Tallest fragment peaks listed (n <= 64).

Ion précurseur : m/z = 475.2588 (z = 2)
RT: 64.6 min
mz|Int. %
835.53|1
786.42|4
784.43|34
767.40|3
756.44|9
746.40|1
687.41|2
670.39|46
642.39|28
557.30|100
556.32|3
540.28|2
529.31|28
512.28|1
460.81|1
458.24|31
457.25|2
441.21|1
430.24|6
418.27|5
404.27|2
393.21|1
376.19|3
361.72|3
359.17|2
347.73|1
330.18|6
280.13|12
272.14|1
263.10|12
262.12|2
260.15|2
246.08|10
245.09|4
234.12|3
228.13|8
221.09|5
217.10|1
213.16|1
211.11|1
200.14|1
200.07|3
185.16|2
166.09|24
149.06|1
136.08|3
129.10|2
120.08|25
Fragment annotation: y1 = 166.09, y2 = 280.13, y3 = 393.21, b2 = 272.14, b3 = 359.17, b4 = 458.24, b5 = 557.30, b6 = 670.39, b7 = 784.43, y2-H2O = 262.12, y2-NH3 = 263.10, y3-NH3 = 376.19, b4-NH3 = 441.21, b5-NH3 = 540.28, b7-NH3 = 767.40, a4 = 430.24, a5 = 529.31, a6 = 642.39, a7 = 756.44, internal VL-CO = 185.16, internal LN-CO = 200.14, internal VL = 213.16, internal LN = 228.13, imm. F = 120.08
Top candidate: RDSVVLNF
Assignment confidence: confident, 99%
Modifications: none; Precursor mass error: +0.2 ppm; Cleavages seen: 6 of 7; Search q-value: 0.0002; Taxon: Homo sapiens; Precursor neutral mass: 948.503 Da; Order not fixed by the main ion series: R1-D2

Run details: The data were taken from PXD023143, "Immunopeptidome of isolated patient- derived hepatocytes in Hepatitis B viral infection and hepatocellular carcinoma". This sample is of Homo sapiens origin. Sample details: extract: HLA-I bound peptides (immunoprecipitation). Prep note: protease digestion skipped. The measurements used Orbitrap Fusion Lumos as the mass spectrometer and HCD for fragmentation.